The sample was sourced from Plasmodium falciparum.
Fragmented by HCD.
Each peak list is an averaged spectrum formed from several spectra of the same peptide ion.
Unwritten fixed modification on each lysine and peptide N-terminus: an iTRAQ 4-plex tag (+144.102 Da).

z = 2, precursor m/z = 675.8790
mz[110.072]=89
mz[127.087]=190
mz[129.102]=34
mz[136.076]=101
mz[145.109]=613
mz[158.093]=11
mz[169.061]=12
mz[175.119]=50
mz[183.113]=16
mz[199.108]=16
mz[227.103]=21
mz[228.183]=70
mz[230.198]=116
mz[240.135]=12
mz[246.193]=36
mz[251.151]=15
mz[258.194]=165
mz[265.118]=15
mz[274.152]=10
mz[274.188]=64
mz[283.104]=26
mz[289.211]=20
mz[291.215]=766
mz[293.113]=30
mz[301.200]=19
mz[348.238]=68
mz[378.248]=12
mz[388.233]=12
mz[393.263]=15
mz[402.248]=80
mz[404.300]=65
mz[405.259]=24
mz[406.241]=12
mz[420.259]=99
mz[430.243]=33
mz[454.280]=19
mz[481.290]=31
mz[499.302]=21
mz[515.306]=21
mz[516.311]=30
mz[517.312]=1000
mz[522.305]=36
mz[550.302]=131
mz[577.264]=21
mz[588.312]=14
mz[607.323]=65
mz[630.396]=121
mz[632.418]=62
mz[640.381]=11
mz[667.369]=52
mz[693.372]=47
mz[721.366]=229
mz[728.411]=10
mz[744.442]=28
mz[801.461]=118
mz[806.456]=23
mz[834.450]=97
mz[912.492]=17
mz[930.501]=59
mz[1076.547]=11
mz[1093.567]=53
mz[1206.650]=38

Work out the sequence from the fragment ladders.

The neutral mass of the precursor (m/z 675.8790, 2+) is 1349.743 Da.

y ions read from the C-terminal end; the starting point is water plus a proton (19.018):
y1 291.215: +272.197 = K(+144.10)
y2 420.259: +129.044 = E
y3 517.312: +97.053 = P
y4 630.396: +113.084 = L/I
y5 744.442: +114.046 = N
y6 801.461: +57.019 = G
y7 930.501: +129.040 = E
y8 1093.567: +163.066 = Y
Mass difference, last y ion to MH+: 257.18 = L/I with the terminal +144.10

b series, N-terminal end first, starting from the mass of a proton (1.007):
b1 258.194: +257.187 = L/I with the terminal +144.10
b3 550.302: +292.108 = a gap that may be E + Y (this step gives no order)
b4 607.323: +57.021 = G
b5 721.366: +114.043 = N
b6 834.450: +113.084 = L/I
Between the last b ion and the whole peptide (MH+ - H2O): 498.29 = a gap (residues unknown)

Peptide matched to the spectrum: LYEGNLPEK, computed mass 1349.743 Da. The ladders do not distinguish L from I.

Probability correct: 99%
Ions assigned: 136.076 imm Y, 145.109 cleaved tag, 199.108 PE-CO internal, 227.103 PE internal, 230.198 a1, 258.194 b1, 265.118 YE-CO internal, 274.188 y1-NH3, 291.215 y1, 293.113 YE internal, 393.263 a2, 402.248 y2-H2O, 420.259 y2, 499.302 y3-H2O, 517.312 y3, 522.305 a3, 550.302 b3, 607.323 b4, 630.396 y4, 667.369 prec-NH3(2+), 693.372 a5, 721.366 b5, 744.442 y5, 801.461 y6, 806.456 a6, 834.450 b6, 912.492 y7-H2O, 930.501 y7, 1076.547 y8-NH3, 1093.567 y8